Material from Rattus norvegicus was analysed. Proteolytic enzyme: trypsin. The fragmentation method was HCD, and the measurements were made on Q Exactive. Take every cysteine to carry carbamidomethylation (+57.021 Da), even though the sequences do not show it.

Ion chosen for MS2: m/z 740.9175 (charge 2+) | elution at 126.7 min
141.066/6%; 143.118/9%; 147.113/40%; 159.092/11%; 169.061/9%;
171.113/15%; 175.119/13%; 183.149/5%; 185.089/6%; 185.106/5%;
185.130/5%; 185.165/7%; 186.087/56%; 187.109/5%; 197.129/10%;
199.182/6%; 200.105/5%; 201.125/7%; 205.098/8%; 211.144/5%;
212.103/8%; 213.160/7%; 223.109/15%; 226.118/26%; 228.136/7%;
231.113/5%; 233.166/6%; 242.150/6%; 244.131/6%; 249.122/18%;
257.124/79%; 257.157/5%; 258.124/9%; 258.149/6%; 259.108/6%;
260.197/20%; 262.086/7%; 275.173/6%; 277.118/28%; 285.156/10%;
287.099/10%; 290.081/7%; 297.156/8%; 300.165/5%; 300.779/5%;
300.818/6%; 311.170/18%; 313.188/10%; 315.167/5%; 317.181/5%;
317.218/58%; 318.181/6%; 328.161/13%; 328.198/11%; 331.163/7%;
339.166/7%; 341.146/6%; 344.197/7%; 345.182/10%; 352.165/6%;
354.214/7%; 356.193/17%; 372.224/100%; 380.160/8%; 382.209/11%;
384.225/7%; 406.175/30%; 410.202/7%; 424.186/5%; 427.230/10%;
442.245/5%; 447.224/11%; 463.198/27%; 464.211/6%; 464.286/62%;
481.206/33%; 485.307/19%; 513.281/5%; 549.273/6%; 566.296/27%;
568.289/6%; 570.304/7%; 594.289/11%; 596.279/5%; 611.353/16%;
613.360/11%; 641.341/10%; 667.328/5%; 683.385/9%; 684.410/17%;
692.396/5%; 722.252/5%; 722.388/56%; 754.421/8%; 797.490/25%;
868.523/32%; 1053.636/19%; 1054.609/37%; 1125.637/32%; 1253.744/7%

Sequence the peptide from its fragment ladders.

With a charge of 2+, the precursor at m/z 740.9175 amounts to 1479.820 Da as a neutral molecule.

y series (read from the C-terminus; start 19.018, water plus a proton):
y1 147.113: +128.095 = K
y2 275.173: +128.060 = Q
y3 372.224: +97.051 = P
y4 485.307: +113.083 = L/I
y5 613.360: +128.053 = Q
y6 684.410: +71.050 = A
y7 797.490: +113.080 = L/I
y8 868.523: +71.033 = A
y9 1054.609: +186.086 = W
y10 1125.637: +71.028 = A
Mass difference, last y ion to MH+: 355.19 = residues not identified by this step

b series, read from the N-terminus, beginning at a proton (1.007):
b2 186.087: +185.080 = possibly A + N, or G + Q (order not shown)
b3 257.124: +71.037 = A
b4 356.193: +99.069 = V
b5 427.230: +71.037 = A

The steps fix [gap 185.080]AVAWALAQLPQK, where a mass stands for residues that they leave open. L stands for leucine or isoleucine, which have the same mass.

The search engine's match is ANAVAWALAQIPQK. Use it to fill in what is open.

Gap 185.080 -> AN (185.080)
Its calculated mass is 1479.820 Da, and the precursor gives 1479.820.

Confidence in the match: secure, 99%
Peaks accounted for:
mz,ion
147.113,y1
275.173,y2
372.224,y3
485.307,y4
613.360,y5
684.410,y6
797.490,y7
868.523,y8
1054.609,y9
1125.637,y10
186.087,b2
257.124,b3
356.193,b4
427.230,b5
258.149,y2-17
354.214,y3-18
169.061,b2-17
339.166,b4-17
410.202,b5-17
596.279,b6-17
667.328,b7-17
328.198,a4
242.150,internal-AVA
285.156,internal-NAV
313.188,internal-LAQ
384.225,internal-ALAQ
442.245,internal-AWAL
159.092,immonium W